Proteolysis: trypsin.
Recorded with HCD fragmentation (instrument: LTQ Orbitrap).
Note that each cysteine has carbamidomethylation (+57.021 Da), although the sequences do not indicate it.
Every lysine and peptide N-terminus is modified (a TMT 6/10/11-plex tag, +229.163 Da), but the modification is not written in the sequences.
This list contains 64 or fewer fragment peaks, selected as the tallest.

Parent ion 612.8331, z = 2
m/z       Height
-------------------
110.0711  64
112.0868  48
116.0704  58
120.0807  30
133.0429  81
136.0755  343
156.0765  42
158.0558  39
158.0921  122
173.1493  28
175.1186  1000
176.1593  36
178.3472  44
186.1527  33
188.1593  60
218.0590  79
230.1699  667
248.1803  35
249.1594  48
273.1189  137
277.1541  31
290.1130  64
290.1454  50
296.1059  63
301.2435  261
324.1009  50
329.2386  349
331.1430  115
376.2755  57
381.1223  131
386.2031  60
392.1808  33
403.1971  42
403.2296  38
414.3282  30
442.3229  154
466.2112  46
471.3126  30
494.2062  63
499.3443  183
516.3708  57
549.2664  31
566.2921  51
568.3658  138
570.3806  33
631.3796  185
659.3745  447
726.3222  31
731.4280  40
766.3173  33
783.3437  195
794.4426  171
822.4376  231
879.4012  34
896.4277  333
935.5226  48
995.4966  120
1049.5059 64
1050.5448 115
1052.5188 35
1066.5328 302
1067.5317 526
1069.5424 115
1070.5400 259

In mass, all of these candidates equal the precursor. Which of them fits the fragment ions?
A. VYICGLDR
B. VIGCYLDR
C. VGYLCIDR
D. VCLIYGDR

Answer: B (VIGCYLDR). Matched b and y ion counts: 8 for A, 14 for B, 8 for C and 6 for D.

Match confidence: 99%
Peak annotations:
- 175.12: y_1 +R
- 290.15: y_2 +D
- 403.23: y_3 +L
- 566.29: y_4 +Y
- 726.32: y_5 +C
- 783.34: y_6 +G
- 896.43: y_7 +I
- 329.24: b_1 +V
- 442.32: b_2 +I
- 499.34: b_3 +G
- 659.37: b_4 +C
- 822.44: b_5 +Y
- 935.52: b_6 +L
- 1050.54: b_7 +D
- 158.09: y_1-NH3
- 273.12: y_2-NH3
- 386.20: y_3-NH3
- 549.27: y_4-NH3
- 766.32: y_6-NH3
- 879.40: y_7-NH3
- 301.24: a_1
- 414.33: a_2
- 631.38: a_4
- 794.44: a_5
- 218.06: GC internal
- 249.16: YL-CO internal
- 277.15: YL internal
- 296.11: CY-CO internal
- 324.10: CY internal
- 331.14: IGC internal
- 381.12: GCY internal
- 392.18: YLD internal
- 494.21: IGCY internal
- 112.09: immonium R-NH3
- 133.04: immonium C(cam)
- 136.08: immonium Y
- 230.17: whole tag